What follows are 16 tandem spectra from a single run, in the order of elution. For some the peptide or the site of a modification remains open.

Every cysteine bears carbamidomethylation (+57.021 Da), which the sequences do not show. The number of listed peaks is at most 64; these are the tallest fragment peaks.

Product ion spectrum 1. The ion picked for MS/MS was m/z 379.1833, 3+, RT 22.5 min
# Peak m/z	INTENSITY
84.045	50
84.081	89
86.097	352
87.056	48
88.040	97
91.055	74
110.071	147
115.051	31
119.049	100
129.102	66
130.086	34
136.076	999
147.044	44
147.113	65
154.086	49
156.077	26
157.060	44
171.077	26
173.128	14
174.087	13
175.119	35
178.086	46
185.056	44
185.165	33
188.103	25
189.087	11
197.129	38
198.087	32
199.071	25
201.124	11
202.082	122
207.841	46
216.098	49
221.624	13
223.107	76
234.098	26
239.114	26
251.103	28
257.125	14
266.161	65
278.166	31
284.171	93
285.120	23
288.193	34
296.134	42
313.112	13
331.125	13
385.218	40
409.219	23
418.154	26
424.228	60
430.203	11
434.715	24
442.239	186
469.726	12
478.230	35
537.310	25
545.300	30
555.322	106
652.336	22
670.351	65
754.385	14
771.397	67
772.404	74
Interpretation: YSNTDLGTHK
Reliability: confident
Assignments: [(84.081, "K-NH3 immonium"), (86.097, "L/I immonium"), (87.056, "N immonium"), (88.040, "D immonium"), (110.071, "H immonium"), (129.102, "y1-H2O"), (130.086, "y1-NH3"), (136.076, "Y immonium"), (147.113, "y1"), (174.087, "internal SN-CO"), (188.103, "internal NT-CO"), (198.087, "internal NT-H2O"), (202.082, "internal SN"), (216.098, "internal NT"), (221.624, "y4^2"), (223.107, "a2"), (239.114, "internal TH"), (251.103, "b2"), (266.161, "y2-H2O"), (278.166, "y5^2"), (284.171, "y2"), (296.134, "internal GTH"), (313.112, "internal NTD-H2O"), (331.125, "internal NTD"), (385.218, "y3"), (409.219, "internal LGTH"), (418.154, "internal SNTD"), (424.228, "y4-H2O"), (434.715, "y8-NH3^2"), (442.239, "y4"), (478.230, "y9-NH3^2"), (537.310, "y5-H2O"), (555.322, "y5"), (652.336, "y6-H2O"), (670.351, "y6"), (771.397, "y7")]

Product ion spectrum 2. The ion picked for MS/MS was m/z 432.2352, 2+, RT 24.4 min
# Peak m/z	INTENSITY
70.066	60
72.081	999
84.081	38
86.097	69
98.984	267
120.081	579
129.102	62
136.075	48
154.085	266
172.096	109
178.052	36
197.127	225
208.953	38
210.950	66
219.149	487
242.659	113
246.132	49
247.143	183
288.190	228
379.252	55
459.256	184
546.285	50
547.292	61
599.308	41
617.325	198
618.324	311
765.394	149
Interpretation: VFASPSQK
Reliability: probable
Assignments: [(70.066, "P immonium"), (72.081, "V immonium"), (84.081, "K-NH3 immonium"), (120.081, "F immonium"), (129.102, "y1-H2O"), (219.149, "a2"), (247.143, "b2"), (459.256, "y4"), (546.285, "y5"), (599.308, "y6-H2O"), (617.325, "y6")]

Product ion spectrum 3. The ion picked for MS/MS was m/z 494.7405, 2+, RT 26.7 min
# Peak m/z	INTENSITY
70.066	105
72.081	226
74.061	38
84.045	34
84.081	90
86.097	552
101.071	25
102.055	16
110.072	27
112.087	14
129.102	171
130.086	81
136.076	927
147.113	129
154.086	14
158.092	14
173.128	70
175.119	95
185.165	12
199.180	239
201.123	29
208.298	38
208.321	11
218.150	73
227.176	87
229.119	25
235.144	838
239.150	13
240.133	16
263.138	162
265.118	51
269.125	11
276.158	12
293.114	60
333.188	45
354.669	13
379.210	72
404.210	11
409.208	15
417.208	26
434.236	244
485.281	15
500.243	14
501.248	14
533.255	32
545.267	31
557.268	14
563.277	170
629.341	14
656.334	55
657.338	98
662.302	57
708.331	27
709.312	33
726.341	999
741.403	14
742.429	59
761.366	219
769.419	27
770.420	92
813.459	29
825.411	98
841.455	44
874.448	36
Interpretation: YVYETGTR
Reliability: confident
Assignments: [(72.081, "V immonium"), (74.061, "T immonium"), (84.045, "E-H2O immonium"), (102.055, "E immonium"), (112.087, "R-NH3 immonium"), (136.076, "Y immonium"), (158.092, "y1-NH3"), (175.119, "y1"), (235.144, "a2"), (263.138, "b2"), (265.118, "internal YE-CO"), (293.114, "internal YE"), (333.188, "y3"), (354.669, "y6-H2O^2"), (417.208, "y4-NH3"), (434.236, "y4"), (545.267, "y5-H2O"), (563.277, "y5"), (708.331, "y6-H2O"), (709.312, "y6-NH3"), (726.341, "y6"), (825.411, "y7")]
Likely co-fragmented peptide: ERVDGVLAK, 2+, precursor 493.78. Ions: y1 147.113, y2 218.150, b4 500.243, b5 557.268, b6 656.334, b7 769.419

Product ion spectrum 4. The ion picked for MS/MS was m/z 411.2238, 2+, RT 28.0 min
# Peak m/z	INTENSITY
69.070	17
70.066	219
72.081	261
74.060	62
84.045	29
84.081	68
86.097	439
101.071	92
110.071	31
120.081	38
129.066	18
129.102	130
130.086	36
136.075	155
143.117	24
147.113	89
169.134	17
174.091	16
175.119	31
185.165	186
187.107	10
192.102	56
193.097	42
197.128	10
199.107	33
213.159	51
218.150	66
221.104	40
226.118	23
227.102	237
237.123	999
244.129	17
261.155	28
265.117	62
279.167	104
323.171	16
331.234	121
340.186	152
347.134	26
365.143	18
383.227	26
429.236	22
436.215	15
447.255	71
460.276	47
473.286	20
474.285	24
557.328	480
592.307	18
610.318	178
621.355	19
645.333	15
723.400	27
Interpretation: TYPEIAK
Reliability: confident
Assignments: [(70.066, "P immonium"), (74.060, "a1"), (84.045, "E-H2O immonium"), (84.081, "K-NH3 immonium"), (86.097, "L/I immonium"), (129.102, "y1-H2O"), (130.086, "y1-NH3"), (136.075, "Y immonium"), (147.113, "y1"), (199.107, "internal PE-CO"), (218.150, "y2"), (227.102, "internal PE"), (237.123, "a2"), (265.117, "b2"), (279.167, "y5^2"), (331.234, "y3"), (340.186, "internal PEI"), (460.276, "y4"), (557.328, "y5")]

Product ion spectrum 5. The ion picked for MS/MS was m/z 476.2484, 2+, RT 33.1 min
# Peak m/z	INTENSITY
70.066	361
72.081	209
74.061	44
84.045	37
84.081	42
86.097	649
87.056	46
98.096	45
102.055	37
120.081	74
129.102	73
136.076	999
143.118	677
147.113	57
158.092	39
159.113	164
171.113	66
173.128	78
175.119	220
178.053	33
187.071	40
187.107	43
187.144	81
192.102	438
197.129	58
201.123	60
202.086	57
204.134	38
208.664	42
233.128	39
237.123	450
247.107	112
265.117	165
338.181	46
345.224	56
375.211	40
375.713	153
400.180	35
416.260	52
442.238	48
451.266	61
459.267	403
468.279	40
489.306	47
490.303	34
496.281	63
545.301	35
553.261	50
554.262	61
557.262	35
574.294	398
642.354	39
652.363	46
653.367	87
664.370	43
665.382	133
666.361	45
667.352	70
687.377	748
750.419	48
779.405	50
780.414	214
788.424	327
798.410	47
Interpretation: YTLDNGLR
Reliability: confident
Assignments: [(74.061, "T immonium"), (86.097, "L/I immonium"), (87.056, "N immonium"), (136.076, "Y immonium"), (143.118, "internal GL-CO"), (158.092, "y1-NH3"), (171.113, "internal GL"), (175.119, "y1"), (237.123, "a2"), (247.107, "b2-H2O"), (265.117, "b2"), (345.224, "y3"), (400.180, "internal LDNG"), (442.238, "y4-NH3"), (459.267, "y4"), (557.262, "y5-NH3"), (574.294, "y5"), (687.377, "y6"), (788.424, "y7")]

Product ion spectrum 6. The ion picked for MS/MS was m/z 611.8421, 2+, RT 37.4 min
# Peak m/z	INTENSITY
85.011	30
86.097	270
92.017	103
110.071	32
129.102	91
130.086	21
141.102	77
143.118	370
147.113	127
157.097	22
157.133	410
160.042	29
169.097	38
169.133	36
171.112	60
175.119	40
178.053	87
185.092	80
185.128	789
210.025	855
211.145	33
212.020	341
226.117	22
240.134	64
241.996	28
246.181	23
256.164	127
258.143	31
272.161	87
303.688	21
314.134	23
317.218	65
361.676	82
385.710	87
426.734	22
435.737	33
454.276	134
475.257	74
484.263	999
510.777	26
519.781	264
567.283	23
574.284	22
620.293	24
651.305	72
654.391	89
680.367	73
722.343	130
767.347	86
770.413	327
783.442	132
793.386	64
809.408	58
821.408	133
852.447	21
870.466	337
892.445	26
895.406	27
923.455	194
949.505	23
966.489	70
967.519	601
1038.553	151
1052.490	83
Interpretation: ALAPSESIHAVK
Reliability: confident
Assignments: [(86.097, "L/I immonium"), (110.071, "H immonium"), (129.102, "y1-H2O"), (130.086, "y1-NH3"), (141.102, "internal AP-CO"), (143.118, "internal AV-CO"), (147.113, "y1"), (157.097, "internal PS-CO"), (157.133, "a2"), (169.097, "internal AP"), (171.112, "internal AV"), (185.092, "internal PS"), (185.128, "b2"), (246.181, "y2"), (256.164, "b3"), (314.134, "internal PSE"), (317.218, "y3"), (426.734, "y8-H2O^2"), (435.737, "y8^2"), (454.276, "y4"), (475.257, "y9-H2O^2"), (484.263, "y9^2"), (510.777, "y10-H2O^2"), (519.781, "y10^2"), (651.305, "internal PSESIH"), (654.391, "y6"), (870.466, "y8"), (949.505, "y9-H2O"), (967.519, "y9"), (1038.553, "y10")]

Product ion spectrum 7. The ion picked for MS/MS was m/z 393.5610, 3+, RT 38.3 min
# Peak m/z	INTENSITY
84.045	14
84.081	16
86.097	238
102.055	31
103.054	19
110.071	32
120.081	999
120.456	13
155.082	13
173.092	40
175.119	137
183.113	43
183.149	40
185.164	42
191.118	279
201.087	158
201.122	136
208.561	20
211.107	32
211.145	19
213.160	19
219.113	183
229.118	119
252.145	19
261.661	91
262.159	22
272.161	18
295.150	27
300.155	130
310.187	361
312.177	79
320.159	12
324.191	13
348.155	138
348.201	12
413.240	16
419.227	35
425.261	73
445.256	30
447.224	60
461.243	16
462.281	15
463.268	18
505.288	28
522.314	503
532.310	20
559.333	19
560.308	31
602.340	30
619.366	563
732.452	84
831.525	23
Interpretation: FAEVLPPIHR
Reliability: confident
Assignments: [(84.045, "E-H2O immonium"), (86.097, "L/I immonium"), (102.055, "E immonium"), (110.071, "H immonium"), (120.081, "F immonium"), (173.092, "internal AE-CO"), (175.119, "y1"), (183.149, "internal LP-CO"), (185.164, "internal VL-CO"), (191.118, "a2"), (201.087, "internal AE"), (201.122, "internal EV-CO"), (211.107, "internal EV-H2O"), (211.145, "internal LP"), (213.160, "internal VL"), (219.113, "b2"), (229.118, "internal EV"), (261.661, "y4^2"), (295.150, "y2-NH3"), (300.155, "internal AEV"), (310.187, "y5^2"), (312.177, "y2"), (320.159, "a3"), (348.155, "b3"), (348.201, "internal PIH"), (413.240, "internal AEVL"), (419.227, "a4"), (425.261, "y3"), (445.256, "internal PPIH"), (447.224, "b4"), (505.288, "y4-NH3"), (522.314, "y4"), (532.310, "a5"), (560.308, "b5"), (602.340, "y5-NH3"), (619.366, "y5"), (732.452, "y6"), (831.525, "y7")]

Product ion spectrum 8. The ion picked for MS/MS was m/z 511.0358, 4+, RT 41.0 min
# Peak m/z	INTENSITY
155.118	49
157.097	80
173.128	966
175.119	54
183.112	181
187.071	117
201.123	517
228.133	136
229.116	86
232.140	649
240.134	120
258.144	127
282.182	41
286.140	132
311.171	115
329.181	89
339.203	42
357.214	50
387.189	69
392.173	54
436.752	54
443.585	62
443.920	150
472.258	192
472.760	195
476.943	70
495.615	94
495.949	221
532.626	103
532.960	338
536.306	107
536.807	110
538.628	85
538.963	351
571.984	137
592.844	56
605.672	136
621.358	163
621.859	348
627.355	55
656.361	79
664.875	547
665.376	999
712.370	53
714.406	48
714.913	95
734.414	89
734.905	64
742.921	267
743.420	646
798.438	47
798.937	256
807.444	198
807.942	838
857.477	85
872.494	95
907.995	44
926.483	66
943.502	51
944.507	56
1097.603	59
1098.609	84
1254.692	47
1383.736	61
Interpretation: AGVTVEGVSGLKPVFRPDGR
Reliability: confident
Assignments: [(175.119, "y1"), (228.133, "b3"), (232.140, "y2"), (240.134, "internal GVT-H2O"), (258.144, "internal GVT"), (286.140, "internal VEG"), (311.171, "b4-H2O"), (329.181, "b4"), (357.214, "internal GVTV"), (387.189, "internal TVEG"), (443.585, "y12^3"), (472.258, "y8^2"), (472.760, "y8^2 isotope"), (495.615, "y14^3"), (536.306, "y9^2"), (536.807, "y9^2 isotope"), (538.628, "y15^3"), (592.844, "y10^2"), (621.358, "y11^2"), (656.361, "y12-NH3^2"), (664.875, "y12^2"), (714.406, "y13^2"), (742.921, "y14^2"), (798.438, "y15-H2O^2"), (807.444, "y15^2"), (926.483, "y8-NH3"), (943.502, "y8"), (944.507, "y8 isotope"), (1098.609, "b12")]

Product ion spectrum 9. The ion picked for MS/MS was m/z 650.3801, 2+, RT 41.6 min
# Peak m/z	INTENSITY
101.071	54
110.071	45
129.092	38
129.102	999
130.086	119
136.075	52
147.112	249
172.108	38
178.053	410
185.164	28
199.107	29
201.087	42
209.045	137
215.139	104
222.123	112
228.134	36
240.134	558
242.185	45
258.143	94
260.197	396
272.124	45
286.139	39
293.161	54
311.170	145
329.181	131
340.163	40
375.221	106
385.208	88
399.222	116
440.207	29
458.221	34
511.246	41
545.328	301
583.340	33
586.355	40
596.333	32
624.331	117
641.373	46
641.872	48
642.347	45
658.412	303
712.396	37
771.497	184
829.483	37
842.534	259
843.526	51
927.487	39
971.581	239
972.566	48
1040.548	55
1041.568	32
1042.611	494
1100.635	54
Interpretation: EKAEAILGLDIK
Reliability: confident
Assignments: [(129.102, "y1-H2O"), (130.086, "y1-NH3"), (147.112, "y1"), (201.087, "internal AE"), (240.134, "b2-H2O"), (242.185, "y2-H2O"), (258.143, "b2"), (260.197, "y2"), (272.124, "internal AEA"), (286.139, "internal GLD"), (311.170, "b3-H2O"), (329.181, "b3"), (375.221, "y3"), (385.208, "internal AEAI"), (399.222, "internal LGLD"), (458.221, "b4"), (511.246, "b5-H2O"), (545.328, "y5"), (624.331, "b6-H2O"), (641.373, "precursor-H2O^2"), (641.872, "precursor-NH3^2"), (642.347, "b6"), (658.412, "y6"), (771.497, "y7"), (842.534, "y8"), (971.581, "y9"), (1040.548, "b10"), (1042.611, "y10")]

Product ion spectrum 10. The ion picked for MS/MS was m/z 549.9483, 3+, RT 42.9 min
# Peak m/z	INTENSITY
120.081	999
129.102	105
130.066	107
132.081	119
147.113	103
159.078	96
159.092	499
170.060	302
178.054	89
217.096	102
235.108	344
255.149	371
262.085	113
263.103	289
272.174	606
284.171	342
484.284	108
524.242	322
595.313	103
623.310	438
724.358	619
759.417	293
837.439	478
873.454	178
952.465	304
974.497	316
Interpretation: WLGGM(ox)LTNFQTVHK
Reliability: probable
Assignments: [(120.081, "F immonium"), (129.102, "y1-H2O"), (147.113, "y1"), (159.092, "W immonium"), (262.085, "internal GGM(ox)"), (272.174, "a2"), (284.171, "y2"), (484.284, "y4"), (595.313, "y5-NH3"), (759.417, "y6"), (873.454, "y7"), (974.497, "y8")]

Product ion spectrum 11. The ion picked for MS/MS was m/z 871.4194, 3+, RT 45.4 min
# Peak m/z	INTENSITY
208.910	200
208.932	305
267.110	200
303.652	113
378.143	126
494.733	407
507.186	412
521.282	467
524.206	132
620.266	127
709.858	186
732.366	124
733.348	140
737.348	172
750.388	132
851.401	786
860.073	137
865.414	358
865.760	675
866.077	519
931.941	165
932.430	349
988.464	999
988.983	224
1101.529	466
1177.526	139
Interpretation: QEHELINNTDFGLLHNTDFAQR
Reliability: probable
Assignments: [(267.110, "internal EH"), (378.143, "b3-NH3"), (494.733, "y8^2"), (507.186, "b4-NH3"), (521.282, "y4"), (524.206, "b4"), (620.266, "b5-NH3"), (709.858, "y12^2"), (732.366, "b6-H2O"), (733.348, "b6-NH3"), (737.348, "y6"), (750.388, "b6"), (851.401, "y7"), (865.414, "precursor-H2O^3"), (865.760, "precursor-NH3^3"), (931.941, "y16^2"), (988.464, "y8"), (988.983, "b17^2"), (1101.529, "y9"), (1177.526, "b10-NH3")]

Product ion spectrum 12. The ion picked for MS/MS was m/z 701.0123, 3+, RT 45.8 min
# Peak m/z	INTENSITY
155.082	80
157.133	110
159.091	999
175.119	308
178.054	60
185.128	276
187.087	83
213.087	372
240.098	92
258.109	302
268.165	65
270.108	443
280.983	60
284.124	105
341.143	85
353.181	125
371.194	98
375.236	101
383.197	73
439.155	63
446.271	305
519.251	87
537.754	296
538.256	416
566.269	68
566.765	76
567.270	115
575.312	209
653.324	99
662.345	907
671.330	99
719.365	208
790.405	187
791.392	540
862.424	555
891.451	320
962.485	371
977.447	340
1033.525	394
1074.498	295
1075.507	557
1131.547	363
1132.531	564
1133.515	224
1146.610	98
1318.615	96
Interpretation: LAAQDATLWGPDAESEASIR
Reliability: confident
Assignments: [(155.082, "internal GP"), (157.133, "a2"), (159.091, "W immonium"), (175.119, "y1"), (185.128, "b2"), (213.087, "internal PD"), (270.108, "internal GPD"), (284.124, "internal PDA"), (341.143, "internal GPDA"), (375.236, "y3"), (446.271, "y4"), (537.754, "y10^2"), (566.269, "y11^2"), (575.312, "y5"), (653.324, "b7-H2O"), (662.345, "y6"), (671.330, "b7"), (791.392, "y7"), (862.424, "y8"), (977.447, "y9"), (1074.498, "y10"), (1131.547, "y11")]

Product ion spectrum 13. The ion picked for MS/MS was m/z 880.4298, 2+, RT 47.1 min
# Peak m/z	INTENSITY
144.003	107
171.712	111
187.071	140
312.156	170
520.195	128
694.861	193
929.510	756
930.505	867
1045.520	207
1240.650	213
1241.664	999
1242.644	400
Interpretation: GEGEFPVDPASSVEALR
Reliability: possible
Assignments: [(187.071, "b2"), (312.156, "internal PVD"), (520.195, "b5"), (929.510, "y9"), (930.505, "y9 isotope"), (1240.650, "y12")]

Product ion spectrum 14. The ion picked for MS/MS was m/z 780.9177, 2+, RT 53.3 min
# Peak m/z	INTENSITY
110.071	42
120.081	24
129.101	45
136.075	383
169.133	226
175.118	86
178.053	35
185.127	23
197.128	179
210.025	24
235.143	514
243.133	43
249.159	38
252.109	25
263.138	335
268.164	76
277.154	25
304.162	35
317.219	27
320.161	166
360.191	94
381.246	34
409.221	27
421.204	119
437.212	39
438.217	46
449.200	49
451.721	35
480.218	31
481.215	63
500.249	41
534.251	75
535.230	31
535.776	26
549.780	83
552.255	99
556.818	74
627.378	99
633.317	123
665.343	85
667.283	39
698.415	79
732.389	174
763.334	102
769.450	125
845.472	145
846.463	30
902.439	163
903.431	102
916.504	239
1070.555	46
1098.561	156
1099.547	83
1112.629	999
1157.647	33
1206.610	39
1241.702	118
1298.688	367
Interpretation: YVGEPVALVVTEER
Reliability: confident
Assignments: [(136.075, "Y immonium"), (169.133, "internal PV-CO"), (175.118, "y1"), (185.127, "internal AL"), (197.128, "internal PV"), (235.143, "a2"), (263.138, "b2"), (268.164, "internal PVA"), (304.162, "y2"), (320.161, "b3"), (381.246, "internal PVAL"), (421.204, "a4"), (449.200, "b4"), (534.251, "y4"), (556.818, "y10^2"), (633.317, "y5"), (732.389, "y6"), (845.472, "y7"), (916.504, "y8"), (1112.629, "y10"), (1298.688, "y12")]
Likely co-fragmented peptide: IYDRPEQPVPVYIAAGGPVVAK, 3+, precursor 780.43. Ions: b2 277.154, y3 317.219, y7 627.378, y8 698.415, y9 769.450, b7 902.439, b9 1098.561

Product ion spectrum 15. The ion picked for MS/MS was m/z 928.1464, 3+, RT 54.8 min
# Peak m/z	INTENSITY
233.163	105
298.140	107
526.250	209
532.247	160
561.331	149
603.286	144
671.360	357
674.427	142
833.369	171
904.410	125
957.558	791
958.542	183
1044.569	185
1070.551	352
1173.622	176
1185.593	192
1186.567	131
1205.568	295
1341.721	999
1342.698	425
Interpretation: VTLGSLQAENGWNAPAESPWLTTALR
Reliability: probable
Assignments: [(298.140, "internal PAE"), (561.331, "y5"), (671.360, "y12^2"), (674.427, "y6"), (957.558, "y8"), (1044.569, "y9"), (1070.551, "b11"), (1173.622, "y10"), (1341.721, "y12")]
Likely co-fragmented peptide: IFWDNAYAVHHLTDAEPELADLPALATEAGNADR, 4+, precursor 927.45. Ions: y5 532.247, y6 603.286, y9 904.410, y12 1185.593

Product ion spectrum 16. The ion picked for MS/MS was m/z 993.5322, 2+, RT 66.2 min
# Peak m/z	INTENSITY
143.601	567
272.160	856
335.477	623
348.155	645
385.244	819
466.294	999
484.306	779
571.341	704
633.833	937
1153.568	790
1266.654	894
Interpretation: TVALVSGGNADPALFAEILAG
Reliability: probable
Assignments: [(272.160, "b3"), (348.155, "internal FAE"), (385.244, "b4"), (466.294, "b5-H2O"), (484.306, "b5"), (571.341, "b6"), (1153.568, "b13"), (1266.654, "b14")]

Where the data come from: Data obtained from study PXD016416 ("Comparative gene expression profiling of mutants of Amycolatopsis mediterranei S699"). Taxonomy: Amycolatopsis mediterranei S699. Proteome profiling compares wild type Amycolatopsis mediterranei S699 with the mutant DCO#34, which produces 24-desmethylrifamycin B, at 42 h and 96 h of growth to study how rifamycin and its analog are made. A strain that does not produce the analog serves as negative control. Conditions of this sample: material: cells. Enzyme: trypsin. Measurements were performed with Q Exactive as the instrument.